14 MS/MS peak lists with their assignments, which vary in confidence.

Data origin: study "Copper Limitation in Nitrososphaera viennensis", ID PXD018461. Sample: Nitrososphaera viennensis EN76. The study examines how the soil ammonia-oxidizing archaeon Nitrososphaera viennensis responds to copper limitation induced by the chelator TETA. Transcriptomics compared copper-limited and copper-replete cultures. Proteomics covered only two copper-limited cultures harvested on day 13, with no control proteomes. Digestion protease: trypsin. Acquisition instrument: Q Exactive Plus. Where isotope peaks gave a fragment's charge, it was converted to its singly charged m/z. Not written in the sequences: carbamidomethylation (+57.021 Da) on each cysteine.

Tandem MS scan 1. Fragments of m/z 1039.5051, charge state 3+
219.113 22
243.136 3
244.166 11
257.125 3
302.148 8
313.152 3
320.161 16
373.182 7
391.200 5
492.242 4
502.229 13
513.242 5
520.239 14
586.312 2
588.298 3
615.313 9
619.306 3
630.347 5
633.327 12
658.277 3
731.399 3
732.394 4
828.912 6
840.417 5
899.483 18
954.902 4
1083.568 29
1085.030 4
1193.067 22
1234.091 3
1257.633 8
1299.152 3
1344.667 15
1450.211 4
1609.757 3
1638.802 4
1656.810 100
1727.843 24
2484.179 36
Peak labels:
- 219.11: b2+
- 243.14: internal EI
- 244.17: y2+
- 257.13: internal QQ
- 302.15: b3-H2O+
- 313.15: internal PSQ
- 320.16: b3+
- 373.18: b4-H2O+
- 391.20: b4+
- 502.23: b5-H2O+
- 520.24: b5+
- 615.31: b6-H2O+
- 630.35: y5+
- 633.33: b6+
- 731.40: y6+
- 732.39: b7+
- 828.91: y16++
- 899.48: y8+
- 1083.57: y10+
- 1085.03: y21++
- 1193.07: y23++
- 1234.09: y24-NH3++
- 1257.63: y12+
- 1299.15: y25++
- 1344.67: y13+
- 1638.80: y16-H2O+
- 1656.81: y16+
- 1727.84: y17+
- 2484.18: y24+
Top hit: FATAEIVSEGQQQAPSQSSSPSPATEEKPK [almost certain]
Calculated mass: 3115.4946 Da; Bond coverage: 16 of 29; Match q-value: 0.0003; Protein match: Deoxyribonuclease/rho motif-related TRAM domain containing protein (NVIE_003620, A0A060HCU3); Location: 83-112

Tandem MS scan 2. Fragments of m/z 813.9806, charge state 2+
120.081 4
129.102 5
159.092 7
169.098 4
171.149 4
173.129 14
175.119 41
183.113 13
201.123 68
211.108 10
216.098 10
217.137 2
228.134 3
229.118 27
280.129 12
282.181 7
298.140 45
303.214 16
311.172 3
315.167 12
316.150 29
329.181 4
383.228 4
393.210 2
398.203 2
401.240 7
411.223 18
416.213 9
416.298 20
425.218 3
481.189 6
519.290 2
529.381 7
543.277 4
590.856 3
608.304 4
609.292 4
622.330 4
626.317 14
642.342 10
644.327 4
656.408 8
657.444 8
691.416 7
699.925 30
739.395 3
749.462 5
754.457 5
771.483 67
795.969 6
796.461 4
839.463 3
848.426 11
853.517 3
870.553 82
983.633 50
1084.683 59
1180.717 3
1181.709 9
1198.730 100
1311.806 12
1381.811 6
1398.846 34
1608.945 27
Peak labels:
- 175.12: y1+
- 201.12: a2+
- 211.11: b2-H2O+
- 216.10: internal NT
- 228.13: internal LN
- 229.12: b2+
- 298.14: b3-H2O+
- 303.21: y2+
- 311.17: internal LNT-H2O
- 315.17: internal SLN
- 316.15: b3+
- 329.18: internal LNT
- 411.22: b4-H2O+
- 416.21: internal SLNT
- 416.30: y3+
- 529.38: y4+
- 543.28: b5+
- 590.86: y10-H2O++
- 626.32: b6-H2O+
- 644.33: b6+
- 656.41: y11++
- 657.44: y5+
- 691.42: y12-NH3++
- 699.93: y12++
- 739.40: b7-H2O+
- 749.46: y13++
- 754.46: y6-NH3+
- 771.48: y6+
- 853.52: y7-NH3+
- 870.55: y7+
- 983.63: y8+
- 1084.68: y9+
- 1180.72: y10-H2O+
- 1181.71: y10-NH3+
- 1198.73: y10+
- 1311.81: y11+
- 1381.81: y12-NH3+
- 1398.85: y12+
Top hit: EVSLNTLVNQILKR [almost certain]
Calculated mass: 1625.9465 Da; Bond coverage: 13 of 13; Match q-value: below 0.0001; Protein match: Uncharacterized protein (NVIE_017750, A0A060HHG0); Location: 63-76

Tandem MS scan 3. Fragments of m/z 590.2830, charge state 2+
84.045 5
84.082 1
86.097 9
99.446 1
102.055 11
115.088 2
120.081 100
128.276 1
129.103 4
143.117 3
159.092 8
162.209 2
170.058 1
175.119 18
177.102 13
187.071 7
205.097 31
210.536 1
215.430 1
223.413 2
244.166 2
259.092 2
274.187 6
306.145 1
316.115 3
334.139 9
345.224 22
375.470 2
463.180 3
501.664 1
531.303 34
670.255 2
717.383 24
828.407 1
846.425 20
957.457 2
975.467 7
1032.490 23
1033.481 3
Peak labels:
- 84.05: imm E-H2O
- 102.06: imm E
- 120.08: imm F
- 159.09: imm W
- 175.12: y1+
- 177.10: a2+
- 187.07: internal GE
- 205.10: b2+
- 259.09: internal EE
- 274.19: y2+
- 306.15: a3+
- 316.12: internal GEE
- 334.14: b3+
- 345.22: y3+
- 463.18: b4+
- 531.30: y4+
- 717.38: y5+
- 828.41: y6-H2O+
- 846.43: y6+
- 957.46: y7-H2O+
- 975.47: y7+
- 1032.49: y8+
Top hit: FGEEWWAVR [almost certain]
Calculated mass: 1178.5509 Da; Bond coverage: 8 of 8; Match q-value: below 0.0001; Protein match: Peptidase M3A/M3B catalytic domain-containing protein (NVIE_007480, A0A060HN31); Location: 437-445

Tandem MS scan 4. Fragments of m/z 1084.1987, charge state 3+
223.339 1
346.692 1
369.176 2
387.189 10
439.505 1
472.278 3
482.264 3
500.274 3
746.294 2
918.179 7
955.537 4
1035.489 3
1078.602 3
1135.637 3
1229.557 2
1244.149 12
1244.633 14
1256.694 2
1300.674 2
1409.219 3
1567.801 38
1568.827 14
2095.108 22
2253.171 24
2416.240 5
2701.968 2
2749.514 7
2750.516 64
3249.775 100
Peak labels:
- 746.29: b7-H2O+
- 1035.49: y9+
- 1229.56: y11+
- 1244.15: y23++
- 1300.67: y24++
- 1567.80: y14+
- 2095.11: y19+
- 2253.17: y21+
- 2416.24: y22+
Top hit: STMDESIAYGTPGIFIPIKGHFEQEQGAAR [highly likely]
Calculated mass: 3249.5765 Da; Bond coverage: 8 of 29; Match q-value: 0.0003; Protein match: Putative UDP-glucuronosyltransferase (NVIE_021060, A0A060HTA8); Location: 268-297

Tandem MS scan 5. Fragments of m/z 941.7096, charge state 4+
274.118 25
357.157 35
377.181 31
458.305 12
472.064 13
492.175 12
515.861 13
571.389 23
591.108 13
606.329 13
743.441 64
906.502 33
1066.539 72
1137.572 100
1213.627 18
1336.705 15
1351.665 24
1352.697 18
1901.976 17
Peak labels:
- 274.12: b2+
- 357.16: b3-H2O+
- 377.18: internal VNY
- 458.31: y4+
- 571.39: y5+
- 743.44: y7+
- 906.50: y8+
- 1066.54: y9+
- 1137.57: y10+
- 1351.67: y24++
Top hit: WSTETATDAVNYAALVHIFHADNVACYGDIVALR [about even]

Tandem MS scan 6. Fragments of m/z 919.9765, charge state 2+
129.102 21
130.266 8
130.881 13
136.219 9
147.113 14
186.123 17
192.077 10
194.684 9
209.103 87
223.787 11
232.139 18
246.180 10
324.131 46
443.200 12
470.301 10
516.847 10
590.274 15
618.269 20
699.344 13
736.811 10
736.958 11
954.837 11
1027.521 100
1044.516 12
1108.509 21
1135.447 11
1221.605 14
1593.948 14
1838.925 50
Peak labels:
- 129.10: y1-H2O+
- 147.11: y1+
- 186.12: b2+
- 246.18: y2+
- 324.13: internal DHA
- 699.34: b7+
- 1027.52: y9+
Top hit: GKEGPVMIPVDHAFDVK [highly likely]
Calculated mass: 1837.9397 Da; Bond coverage: 5 of 16; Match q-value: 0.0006; Protein match: Putative translation elongation factor EF Tu-like protein (NVIE_000500, A0A060HF29); Location: 135-151

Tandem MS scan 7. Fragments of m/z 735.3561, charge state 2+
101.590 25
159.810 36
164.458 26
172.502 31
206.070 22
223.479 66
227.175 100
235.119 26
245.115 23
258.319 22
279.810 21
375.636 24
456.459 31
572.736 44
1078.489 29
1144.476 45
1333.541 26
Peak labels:
- 227.18: b2+
- 572.74: y10++
- 1144.48: y10+
Top hit: ILVPHDGTEMSDR [about even]

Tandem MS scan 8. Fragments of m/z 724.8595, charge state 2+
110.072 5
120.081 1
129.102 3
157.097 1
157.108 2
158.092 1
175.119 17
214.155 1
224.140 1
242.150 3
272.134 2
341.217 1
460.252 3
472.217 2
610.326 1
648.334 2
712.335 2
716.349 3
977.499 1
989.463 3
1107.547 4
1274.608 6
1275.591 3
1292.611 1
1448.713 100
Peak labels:
- 120.08: imm F
- 157.11: y1-H2O+
- 158.09: y1-NH3+
- 175.12: y1+
- 272.13: b2+
- 460.25: y4+
- 472.22: b4+
- 716.35: prec-NH3++
- 977.50: y9+
- 989.46: b9+
- 1274.61: b12+
- 1275.59: y12-NH3+
- 1292.61: y12+
- 1448.71: prec+
Top hit: RDAEAFLGEAVDR [highly likely]
Calculated mass: 1447.7056 Da; Bond coverage: 5 of 12; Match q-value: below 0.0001; Protein match: Chaperone protein DnaK (dnaK, A0A060HMF2); Location: 105-117

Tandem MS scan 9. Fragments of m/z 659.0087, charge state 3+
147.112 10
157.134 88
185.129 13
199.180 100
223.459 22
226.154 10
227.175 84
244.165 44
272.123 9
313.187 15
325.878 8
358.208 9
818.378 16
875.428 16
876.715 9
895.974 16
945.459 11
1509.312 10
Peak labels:
- 147.11: y1+
- 199.18: a2+
- 226.15: y2-H2O+
- 227.18: b2+
- 244.17: y2+
- 358.21: y3+
- 818.38: y15++
- 945.46: y9+
Top hit: ILIMSNTEKDGQSSINPK [highly likely]
Calculated mass: 1974.0092 Da; Bond coverage: 6 of 17; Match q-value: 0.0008; Protein match: 50S ribosomal protein L3 (rpl3p, A0A060HGI5); Location: 263-280

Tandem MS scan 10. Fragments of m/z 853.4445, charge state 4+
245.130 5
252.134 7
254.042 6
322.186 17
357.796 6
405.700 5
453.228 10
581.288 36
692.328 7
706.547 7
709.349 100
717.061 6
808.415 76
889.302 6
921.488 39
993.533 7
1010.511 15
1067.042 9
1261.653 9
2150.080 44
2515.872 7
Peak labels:
- 245.13: internal ML
- 322.19: y2+
- 453.23: y3+
- 581.29: y4+
- 692.33: y5-NH3+
- 709.35: y5+
- 808.42: y6+
- 921.49: y7+
- 1010.51: b19-NH3++
- 1067.04: b20-NH3++
- 1261.65: y11+
- 2150.08: b20+
Top hit: NMLKDLELANDTAQAHGITLPTAALVQQMFR [about even]

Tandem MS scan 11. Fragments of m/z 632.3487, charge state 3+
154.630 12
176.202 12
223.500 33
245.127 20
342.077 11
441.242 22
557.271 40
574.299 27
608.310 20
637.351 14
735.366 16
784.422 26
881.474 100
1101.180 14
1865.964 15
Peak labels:
- 245.13: internal PF
- 441.24: y7++
- 557.27: b6-NH3+
- 574.30: b6+
- 637.35: y5+
- 735.37: internal PFYEVV
- 784.42: y6+
- 881.47: y7+
Top hit: FAAANVLVDLPFYEVVK [highly likely]
Calculated mass: 1894.0240 Da; Bond coverage: 4 of 16; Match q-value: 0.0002; Protein match: Uncharacterized protein (NVIE_006130, A0A060HML3); Location: 54-70

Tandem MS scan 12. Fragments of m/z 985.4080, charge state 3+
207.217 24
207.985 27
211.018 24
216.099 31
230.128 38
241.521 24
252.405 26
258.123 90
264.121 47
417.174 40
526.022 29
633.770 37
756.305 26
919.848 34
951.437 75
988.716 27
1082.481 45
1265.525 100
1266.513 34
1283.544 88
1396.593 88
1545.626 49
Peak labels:
- 216.10: internal NT
- 230.13: a2+
- 258.12: b2+
- 264.12: y3+
- 633.77: b12-NH3++
- 951.44: b8+
- 1082.48: b9+
- 1265.53: b12-H2O+
- 1266.51: b12-NH3+
- 1283.54: b12+
- 1396.59: b29++
- 1545.63: b14+
Top hit: AWLNEHAEMGGSMMGGSAGNNATSGGNTTSG [about even]

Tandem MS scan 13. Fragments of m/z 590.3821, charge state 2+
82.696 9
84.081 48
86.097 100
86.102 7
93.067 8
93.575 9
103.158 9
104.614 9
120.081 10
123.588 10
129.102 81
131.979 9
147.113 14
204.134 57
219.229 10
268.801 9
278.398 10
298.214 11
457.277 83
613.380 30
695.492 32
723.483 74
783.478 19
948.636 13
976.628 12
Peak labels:
- 84.08: imm K-NH3
- 86.10: imm L/I
- 129.10: y1-H2O+
- 147.11: y1+
- 204.13: y2+
- 298.21: internal AII
- 457.28: y5+
- 695.49: a7+
- 723.48: b7+
- 948.64: a10+
- 976.63: b10+
Top hit: RAIIVGIPGVGK [highly likely]
Calculated mass: 1178.7499 Da; Bond coverage: 3 of 11; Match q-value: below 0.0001; Protein match: Adenylate kinase (adkA, A0A060HR20); Location: 7-18

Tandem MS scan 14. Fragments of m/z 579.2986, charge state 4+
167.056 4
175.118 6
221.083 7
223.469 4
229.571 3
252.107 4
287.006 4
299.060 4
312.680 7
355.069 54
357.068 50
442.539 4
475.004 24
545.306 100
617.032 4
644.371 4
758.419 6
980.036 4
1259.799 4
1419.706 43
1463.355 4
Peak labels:
- 175.12: y1+
- 252.11: internal HN
- 312.68: b5++
- 545.31: y5+
- 644.37: y6+
- 758.42: y7+
- 1419.71: b12+
Top hit: VRRPDLTYATMDHNVPTTAR [highly likely]
Calculated mass: 2313.1648 Da; Bond coverage: 6 of 19; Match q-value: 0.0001; Protein match: 3-isopropylmalate dehydratase (leuC1, A0A060HE79); Location: 54-73